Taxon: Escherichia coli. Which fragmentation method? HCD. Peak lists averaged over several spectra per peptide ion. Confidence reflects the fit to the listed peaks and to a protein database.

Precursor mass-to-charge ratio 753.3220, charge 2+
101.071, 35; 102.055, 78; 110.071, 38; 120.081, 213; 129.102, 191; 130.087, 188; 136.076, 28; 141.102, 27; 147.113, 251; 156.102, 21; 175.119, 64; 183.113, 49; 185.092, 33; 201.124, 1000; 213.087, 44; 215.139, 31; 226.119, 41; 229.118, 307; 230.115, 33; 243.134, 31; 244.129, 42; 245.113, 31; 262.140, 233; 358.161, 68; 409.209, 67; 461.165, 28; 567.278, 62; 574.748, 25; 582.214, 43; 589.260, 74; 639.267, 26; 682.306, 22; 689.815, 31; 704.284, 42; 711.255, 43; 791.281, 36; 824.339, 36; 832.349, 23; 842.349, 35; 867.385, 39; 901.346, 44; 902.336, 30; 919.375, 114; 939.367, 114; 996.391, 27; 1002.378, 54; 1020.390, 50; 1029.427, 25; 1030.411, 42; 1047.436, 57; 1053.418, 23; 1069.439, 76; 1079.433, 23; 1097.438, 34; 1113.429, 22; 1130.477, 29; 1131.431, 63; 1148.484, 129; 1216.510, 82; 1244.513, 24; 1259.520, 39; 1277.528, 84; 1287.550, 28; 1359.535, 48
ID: DLETQSQDGTFDK + a sodium ion in place of a proton (+21.982 Da) (site open), probability 0.99
Protein's organism: Escherichia coli
Identified fragments:
ion	m/z
immonium Q	101.07
immonium E	102.06
immonium F	120.08
y1-H2O	129.10
y1-NH3	130.09
y1	147.11
a2	201.12
internal LE-CO	215.14
b2	229.12
internal TQ	230.12
internal LE	243.13
y2-H2O	244.13
y2-NH3	245.11
y2	262.14
b3	358.16
y3	409.21
y5	567.28
y10²⁺	574.75
y11²⁺	639.27
y6	704.28
y7	832.35
y8	919.38
b8	939.37
b9	996.39
y9-H2O	1029.43
y9-NH3	1030.41
y9	1047.44
a10	1069.44
b10-H2O	1079.43
b10	1097.44
y10-H2O	1130.48
y10	1148.48
a11	1216.51
b11	1244.51
y11-H2O	1259.52
y11	1277.53
b12	1359.54